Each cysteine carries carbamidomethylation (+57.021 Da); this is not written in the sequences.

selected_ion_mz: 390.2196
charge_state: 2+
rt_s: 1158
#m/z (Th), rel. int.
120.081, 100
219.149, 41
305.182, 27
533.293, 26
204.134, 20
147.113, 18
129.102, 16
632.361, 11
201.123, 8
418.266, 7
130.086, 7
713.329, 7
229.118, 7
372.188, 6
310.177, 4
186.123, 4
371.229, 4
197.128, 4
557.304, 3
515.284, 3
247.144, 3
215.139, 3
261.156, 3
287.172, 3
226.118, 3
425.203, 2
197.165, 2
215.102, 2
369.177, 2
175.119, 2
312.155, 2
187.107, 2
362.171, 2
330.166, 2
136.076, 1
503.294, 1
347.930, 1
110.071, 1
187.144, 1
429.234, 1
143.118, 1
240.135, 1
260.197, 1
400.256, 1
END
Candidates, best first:
  FVDLTGK - 99%
Calculated monoisotopic mass: 778.4225 Da; Backbone bonds with an ion: 6 of 6; Precursor neutral mass: 778.425 Da; Stretches of unproven order: none
Fragment annotation: 147.113 y1 +K, 204.134 y2 +G, 305.182 y3 +T, 418.266 y4 +L, 533.293 y5 +D, 632.361 y6 +V, 247.144 b2 +FV, 362.171 b3 +D, 129.102 y1-H2O, 130.086 y1-NH3, 186.123 y2-H2O, 187.107 y2-NH3, 287.172 y3-H2O, 400.256 y4-H2O, 201.123 y4-NH3++, 515.284 y5-H2O, 219.149 a2, 187.144 internal LT-CO, 197.128 internal LT-H2O, 215.102 internal VD, 215.139 internal LT, 229.118 internal DL, 312.155 internal DLT-H2O, 330.166 internal DLT, 429.234 internal VDLT, 120.081 immonium F

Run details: The digesting enzyme was trypsin. The mass spectrometer used for acquisition was Q Exactive.